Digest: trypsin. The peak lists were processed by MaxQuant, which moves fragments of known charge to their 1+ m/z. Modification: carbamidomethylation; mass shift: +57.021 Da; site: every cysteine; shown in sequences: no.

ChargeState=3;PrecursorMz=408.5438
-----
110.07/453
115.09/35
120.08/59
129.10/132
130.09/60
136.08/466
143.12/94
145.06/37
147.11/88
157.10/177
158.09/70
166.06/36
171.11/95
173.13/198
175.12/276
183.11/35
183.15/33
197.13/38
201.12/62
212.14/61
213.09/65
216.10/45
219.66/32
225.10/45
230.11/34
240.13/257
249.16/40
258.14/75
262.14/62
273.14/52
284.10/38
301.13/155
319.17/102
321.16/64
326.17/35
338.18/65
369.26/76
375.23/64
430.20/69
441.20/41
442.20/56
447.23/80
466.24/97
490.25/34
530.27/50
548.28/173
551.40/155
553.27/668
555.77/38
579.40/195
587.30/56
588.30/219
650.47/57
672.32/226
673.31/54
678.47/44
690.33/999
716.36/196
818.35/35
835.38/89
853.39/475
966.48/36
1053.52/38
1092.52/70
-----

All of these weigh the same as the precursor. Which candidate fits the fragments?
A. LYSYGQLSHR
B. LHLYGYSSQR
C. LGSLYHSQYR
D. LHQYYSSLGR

Option C. A count of matched b and y ions gives 2 for A, 2 for B, 11 for C and 2 for D.

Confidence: almost certain
Labelled peaks:
imm H	110.07
imm Y	136.08
a2	143.12
GS internal	145.06
y1-NH3	158.09
b2	171.11
SL-CO internal	173.13
y1	175.12
SL-H2O internal	183.11
SL internal	201.12
SQ internal	216.10
HS internal	225.10
b3-H2O	240.13
b3	258.14
YH-CO internal	273.14
YH internal	301.13
y2-NH3	321.16
y2	338.18
y3	466.24
y4	553.27
y9 2+	555.77
y5-H2O	672.32
y5-NH3	673.31
y5	690.33
y6-H2O	835.38
y6	853.39
y7	966.48
y8	1053.52
y9-H2O	1092.52